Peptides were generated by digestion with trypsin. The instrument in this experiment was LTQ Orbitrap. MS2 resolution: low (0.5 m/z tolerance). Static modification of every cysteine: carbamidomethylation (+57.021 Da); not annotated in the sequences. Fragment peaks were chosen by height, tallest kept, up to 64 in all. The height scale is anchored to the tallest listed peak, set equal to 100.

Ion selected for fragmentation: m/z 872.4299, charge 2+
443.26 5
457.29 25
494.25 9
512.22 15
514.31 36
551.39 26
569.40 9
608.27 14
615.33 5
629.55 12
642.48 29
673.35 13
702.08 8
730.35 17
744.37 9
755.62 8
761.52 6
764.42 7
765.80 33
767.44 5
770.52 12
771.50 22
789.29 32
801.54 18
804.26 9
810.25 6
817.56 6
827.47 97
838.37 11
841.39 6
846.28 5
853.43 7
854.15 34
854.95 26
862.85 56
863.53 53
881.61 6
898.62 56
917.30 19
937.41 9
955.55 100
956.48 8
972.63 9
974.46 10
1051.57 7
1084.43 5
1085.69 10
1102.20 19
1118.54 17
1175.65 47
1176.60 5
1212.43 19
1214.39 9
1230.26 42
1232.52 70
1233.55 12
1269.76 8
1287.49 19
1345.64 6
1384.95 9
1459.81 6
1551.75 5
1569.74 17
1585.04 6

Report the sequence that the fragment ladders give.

The precursor m/z of 872.4299 at charge 2+ translates to a neutral mass of 1742.845 Da.

The y-ion series, read from the C-terminus, with a start of 19.018 (water plus a proton):
y? 457.29: +438.27 = residues left unassigned
y? 514.31: +57.02 = G
y? 642.48: +128.17 = K/Q
y? 770.52: +128.04 = K/Q
y? 827.47: +56.95 = G
y? 898.62: +71.15 = A
y? 955.55: +56.93 = G
y? 1118.54: +162.99 = Y
y? 1175.65: +57.11 = G
y? 1232.52: +56.87 = G
y? 1345.64: +113.12 = L/I
y? 1459.81: +114.17 = a gap consistent with N, or G + G
Taking the last y ion from MH+ leaves 284.04 = a gap consistent with F + H, or H + M(+15.99), or K/Q + R

b ladder, read from the N-terminal end, beginning with a proton (1.007):
b? 512.22: +511.21 = residues left unassigned
b? 569.40: +57.18 = G
b? 789.29: +219.89 = a gap consistent with G + Y
b? 846.28: +56.99 = G
b? 917.30: +71.02 = A
b? 974.46: +57.16 = G
b? 1287.49: +313.03 = residues left unassigned
b? 1569.74: +282.25 = residues left unassigned
The whole peptide (MH+ - H2O) lies 156.10 above the last b ion, matching R

That gives {284.04}{114.17}LGGYGAG(K/Q)(K/Q)G{282.25}R; these steps do not settle the rest. I and L are not distinguished.

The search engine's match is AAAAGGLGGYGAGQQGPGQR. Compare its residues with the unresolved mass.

Gap 284.04 -> AAAA (284.148)
Gap 114.17 -> GG (114.043)
Gap 282.25 -> PGQ (282.133)
The whole peptide comes to 1742.845 Da, against 1742.845 measured.

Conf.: 99%
Matched peaks: 457.29 = y4, 494.25 = b7-H2O, 512.22 = b7, 514.31 = y5, 551.39 = b8-H2O, 569.40 = b8, 608.27 = b9-H2O, 642.48 = y6, 673.35 = y14 2+, 702.08 = y15 2+, 730.35 = y16 2+, 761.52 = a10, 765.80 = y17 2+, 770.52 = y7, 771.50 = b10-H2O, 789.29 = b10, 801.54 = y18 2+, 810.25 = y8-NH3, 827.47 = y8, 846.28 = b11, 863.53 = precursor-H2O 2+, 881.61 = y9-NH3, 898.62 = y9, 917.30 = b12, 955.55 = y10, 974.46 = b13, 1084.43 = b14-H2O, 1118.54 = y11, 1175.65 = y12, 1176.60 = y12 isotope, 1212.43 = b15-H2O, 1232.52 = y13, 1233.55 = y13 isotope, 1269.76 = b16-H2O, 1287.49 = b16, 1345.64 = y14, 1459.81 = y16, 1551.75 = b19-H2O, 1569.74 = b19